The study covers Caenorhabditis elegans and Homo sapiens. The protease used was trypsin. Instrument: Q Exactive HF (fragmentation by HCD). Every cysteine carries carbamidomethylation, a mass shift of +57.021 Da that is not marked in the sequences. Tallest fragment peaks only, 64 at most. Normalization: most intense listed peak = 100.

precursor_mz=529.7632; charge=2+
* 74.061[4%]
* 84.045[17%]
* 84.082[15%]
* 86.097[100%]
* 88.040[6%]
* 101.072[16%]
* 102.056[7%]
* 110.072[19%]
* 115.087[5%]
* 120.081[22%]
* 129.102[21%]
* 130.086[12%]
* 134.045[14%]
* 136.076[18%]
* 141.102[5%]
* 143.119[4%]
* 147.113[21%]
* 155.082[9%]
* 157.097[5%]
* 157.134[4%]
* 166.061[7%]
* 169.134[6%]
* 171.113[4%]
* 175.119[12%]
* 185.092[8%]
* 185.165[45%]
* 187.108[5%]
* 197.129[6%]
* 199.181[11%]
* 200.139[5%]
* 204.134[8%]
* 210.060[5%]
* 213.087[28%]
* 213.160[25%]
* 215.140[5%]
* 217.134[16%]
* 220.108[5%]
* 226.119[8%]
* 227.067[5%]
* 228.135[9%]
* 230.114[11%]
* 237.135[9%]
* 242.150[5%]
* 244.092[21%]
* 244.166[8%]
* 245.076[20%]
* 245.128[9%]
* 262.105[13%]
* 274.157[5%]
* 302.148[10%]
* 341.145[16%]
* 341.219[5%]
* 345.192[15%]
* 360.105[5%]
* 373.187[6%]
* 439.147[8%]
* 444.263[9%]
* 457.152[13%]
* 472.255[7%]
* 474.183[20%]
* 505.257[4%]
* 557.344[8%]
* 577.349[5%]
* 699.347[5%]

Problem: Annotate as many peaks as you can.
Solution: 84.045 is imm(Q-NH3) | 86.097 is imm(L/I) | 88.040 is imm(D) | 101.072 is imm(Q) | 120.081 is imm(F) | 134.045 is y1+ | 185.165 is a2+ | 213.160 is b2+ | 226.119 is internal-AGP | 242.150 is internal-LAG | 244.092 is y2-H2O+ | 245.076 is y2-NH3+ | 262.105 is y2+ | 302.148 is internal-GPF | 341.145 is internal-PDQ | 341.219 is b4+ | 360.105 is y3-NH3+ | 373.187 is internal-AGPF | 457.152 is y4-NH3+ | 474.183 is y4+

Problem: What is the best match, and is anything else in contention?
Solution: VLAGPFPDQD, probability 99%

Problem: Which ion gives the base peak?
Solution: Peak at m/z 86.097, assigned imm(L/I): the immonium ion of leucine or isoleucine.

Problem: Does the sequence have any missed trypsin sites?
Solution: No.

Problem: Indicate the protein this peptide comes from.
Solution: Myosin, essential light chain (mlc-3, P53014, Caenorhabditis elegans), residues 144 to 153.

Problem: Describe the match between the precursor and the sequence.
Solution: Calc. m/z 529.7613, error +3.6 ppm.